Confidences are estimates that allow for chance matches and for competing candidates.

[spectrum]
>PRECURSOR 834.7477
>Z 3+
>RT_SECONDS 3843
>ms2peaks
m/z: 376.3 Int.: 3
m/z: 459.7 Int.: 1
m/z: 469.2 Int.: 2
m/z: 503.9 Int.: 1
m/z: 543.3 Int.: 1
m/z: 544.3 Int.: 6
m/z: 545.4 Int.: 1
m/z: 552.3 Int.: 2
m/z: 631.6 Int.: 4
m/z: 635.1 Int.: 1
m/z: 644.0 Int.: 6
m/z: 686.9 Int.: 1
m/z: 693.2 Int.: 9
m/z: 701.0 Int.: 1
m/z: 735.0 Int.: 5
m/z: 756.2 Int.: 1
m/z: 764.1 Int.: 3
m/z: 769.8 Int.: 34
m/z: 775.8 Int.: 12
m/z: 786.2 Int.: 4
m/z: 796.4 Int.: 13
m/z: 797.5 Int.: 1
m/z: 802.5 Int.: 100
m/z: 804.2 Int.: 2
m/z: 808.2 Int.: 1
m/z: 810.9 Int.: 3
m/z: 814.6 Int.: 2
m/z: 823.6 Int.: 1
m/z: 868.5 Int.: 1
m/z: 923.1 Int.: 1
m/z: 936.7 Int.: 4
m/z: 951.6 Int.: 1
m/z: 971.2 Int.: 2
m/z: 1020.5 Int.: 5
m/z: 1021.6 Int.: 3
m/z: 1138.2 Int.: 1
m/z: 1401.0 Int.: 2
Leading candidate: (+229.16)-SQQQLHS(+79.97)PALS(+79.97)PAHSPAK(+229.16)
Chance of being right: 85%
Could also be: (+229.16)-SQQQLHS(+79.97)PALSPAHS(+79.97)PAK(+229.16), 5%
Mods: a TMT 6/10/11-plex tag on the N-terminus, phosphorylation on S7, phosphorylation on S11 and a TMT 6/10/11-plex tag on K18
Chemical formula: C97[13C]8H172N28[15N]2O36P2
Calculated monoisotopic mass: 2501.2235 Da
Share of listed intensity explained: 54%
Taxon: Mus musculus
Precursor neutral mass: 2501.221 Da
Marked peaks for the leading candidate: {"376.3": "y1+", "544.3": "y3+", "631.6": "y4+", "693.2": "y11++", "735.0": "b11-H3PO4++", "971.2": "b15-H2O++", "802.5": "precursor-H3PO4+++"}

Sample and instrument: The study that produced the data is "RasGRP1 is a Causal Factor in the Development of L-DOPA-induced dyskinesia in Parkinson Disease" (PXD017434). The biological material was derived from Mus musculus. Sample conditions: material: striatum; treatment: L-DOPA; extract: phosphopeptide enrichment (Fe-NTA). The proteins underwent trypsin digestion. Setup: Orbitrap Fusion, CID. Fragments were measured at unit resolution, so match them within 0.5 m/z.